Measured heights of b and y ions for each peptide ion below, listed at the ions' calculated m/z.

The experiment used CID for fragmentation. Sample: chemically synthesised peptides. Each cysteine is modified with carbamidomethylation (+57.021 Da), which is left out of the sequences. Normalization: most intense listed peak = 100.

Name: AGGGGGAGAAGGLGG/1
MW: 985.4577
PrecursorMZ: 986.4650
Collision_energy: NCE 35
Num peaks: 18
357.152 1 b6+
428.189 2 b7+
431.225 5 y6+
485.210 3 b8+
502.262 5 y7+
556.247 15 b9+
559.283 19 y8+
627.284 24 b10+
630.321 11 y9+
684.306 12 b11+
687.342 11 y10+
741.327 16 b12+
744.363 13 y11+
801.385 7 y12+
854.411 100 b13+
858.406 38 y13+
911.433 57 b14+
915.428 7 y14+

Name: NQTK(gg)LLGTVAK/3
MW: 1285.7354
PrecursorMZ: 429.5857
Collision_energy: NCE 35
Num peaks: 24
147.113 1 y1+
209.637 1 y4++
218.150 1 y2+
238.147 1 y5++
243.109 14 b2+
293.651 7 b4++
294.689 11 y6++
317.218 2 y3+
344.156 7 b3+
350.193 26 b5++
351.231 13 y7++
406.735 73 b6++
418.266 49 y4+
472.300 6 y8++
475.287 100 y5+
485.769 2 b8++
522.824 22 y9++
535.304 2 b9++
570.822 13 b10++
586.294 10 b4+
586.854 4 y10++
588.372 28 y6+
699.378 10 b5+
701.456 6 y7+

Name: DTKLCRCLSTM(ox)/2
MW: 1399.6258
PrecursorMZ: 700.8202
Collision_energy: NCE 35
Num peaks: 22
267.101 6 y2+
309.649 1 b5++
345.177 2 b3+
354.133 5 y3+
458.261 8 b4+
467.217 2 y4+
467.715 2 b7++
524.257 4 b8++
528.735 2 y8++
567.773 3 b9++
592.783 22 y9++
618.292 18 b5+
627.248 5 y5+
643.307 100 y10++
774.393 6 b6+
783.349 7 y6+
934.423 3 b7+
943.379 27 y7+
1047.507 29 b8+
1056.464 22 y8+
1134.539 8 b9+
1235.587 3 b10+

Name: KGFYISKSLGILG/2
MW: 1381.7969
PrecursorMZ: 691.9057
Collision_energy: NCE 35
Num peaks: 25
333.192 3 b3+
348.689 2 b6++
359.229 1 y4+
456.253 1 b8++
472.313 1 y5+
496.255 16 b4+
512.795 4 b9++
541.306 6 b10++
559.345 2 y6+
597.848 44 b11++
599.348 14 y11++
609.340 49 b5+
627.858 3 y12++
654.390 100 b12++
696.372 5 b6+
774.472 15 y8+
824.466 14 b7+
887.556 10 y9+
911.499 4 b8+
1024.583 11 b9+
1050.619 6 y10+
1081.604 7 b10+
1194.688 19 b11+
1197.688 3 y11+
1254.709 10 y12+

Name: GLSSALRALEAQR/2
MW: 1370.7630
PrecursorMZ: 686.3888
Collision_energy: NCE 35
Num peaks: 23
258.145 2 b3+
303.178 4 y2+
374.215 62 y3+
416.214 3 b5+
422.243 3 y7++
478.785 3 y8++
499.785 2 b10++
503.257 17 y4+
514.304 6 y9++
529.298 4 b6+
557.820 5 y10++
599.333 2 b12++
601.336 9 y11++
616.341 14 y5+
657.878 8 y12++
756.436 5 b8+
843.480 2 y7+
869.520 22 b9+
956.564 2 y8+
998.563 100 b10+
1027.601 2 y9+
1069.600 16 b11+
1197.659 40 b12+

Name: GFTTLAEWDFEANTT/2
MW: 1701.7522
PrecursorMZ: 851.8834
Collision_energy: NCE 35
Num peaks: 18
335.156 5 y3+
407.193 5 b4+
520.277 16 b5+
535.236 11 y5+
591.314 37 b6+
682.304 11 y6+
720.356 100 b7+
797.331 68 y7+
906.436 95 b8+
983.411 53 y8+
1021.463 37 b9+
1112.453 68 y9+
1168.531 26 b10+
1183.490 32 y10+
1296.574 11 y11+
1297.573 32 b11+
1368.611 21 b12+
1482.654 16 b13+

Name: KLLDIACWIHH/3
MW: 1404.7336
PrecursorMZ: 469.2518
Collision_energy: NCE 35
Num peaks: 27
156.077 11 y1+
203.614 3 y3++
242.186 1 b2+
293.136 11 y2+
296.653 10 y4++
327.713 10 b6++
355.270 3 b3+
376.668 45 y5++
406.220 33 y3+
407.728 4 b7++
412.187 20 y6++
500.768 3 b8++
526.243 14 y8++
557.310 1 b9++
582.785 29 y9++
583.381 69 b5+
592.299 63 y4+
625.839 18 b10++
639.327 100 y10++
654.419 30 b6+
752.330 45 y5+
814.449 14 b7+
823.367 8 y6+
936.451 1 y7+
1000.528 3 b8+
1051.478 2 y8+
1113.613 1 b9+

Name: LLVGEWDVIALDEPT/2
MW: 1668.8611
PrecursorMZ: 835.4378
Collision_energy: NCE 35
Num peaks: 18
346.161 4 y3+
461.188 31 y4+
512.308 2 b5+
574.272 13 y5+
645.309 46 y6+
698.387 5 b6+
758.393 27 y7+
813.414 7 b7+
857.461 2 y8+
912.483 28 b8+
972.488 4 y9+
1025.567 57 b9+
1096.604 24 b10+
1158.568 5 y10+
1209.688 100 b11+
1324.715 15 b12+
1344.632 3 y12+
1453.757 28 b13+

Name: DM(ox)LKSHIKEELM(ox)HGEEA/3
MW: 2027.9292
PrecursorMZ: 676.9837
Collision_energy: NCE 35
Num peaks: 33
263.070 7 b2+
376.154 4 b3+
401.674 2 y7++
405.162 2 y4+
421.215 4 b7++
466.195 11 y8++
485.263 13 b8++
504.249 2 b4+
530.716 11 y9++
542.221 13 y5+
549.784 7 b9++
591.281 7 b5+
594.764 9 y10++
614.306 100 b10++
651.306 16 y11++
670.848 11 b11++
689.256 7 y6+
719.835 7 y12++
728.340 16 b6+
744.365 9 b12++
763.351 18 y13++
802.340 7 y7+
812.895 11 b13++
827.399 18 y14++
841.424 22 b7+
883.941 31 y15++
905.927 36 b15++
931.383 7 y8+
969.519 2 b8+
970.448 7 b16++
1060.425 9 y9+
1098.561 4 b9+
1188.520 2 y10+

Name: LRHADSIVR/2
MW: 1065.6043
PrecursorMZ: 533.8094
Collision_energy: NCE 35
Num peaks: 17
175.119 7 y1+
270.192 8 b2+
340.677 1 b6++
387.271 2 y3+
397.219 4 b7++
399.217 9 y7++
446.754 4 b8++
474.303 100 y4+
477.267 3 y8++
478.288 3 b4+
589.330 5 y5+
593.315 87 b5+
660.367 6 y6+
680.347 2 b6+
793.432 7 b7+
797.426 30 y7+
892.500 17 b8+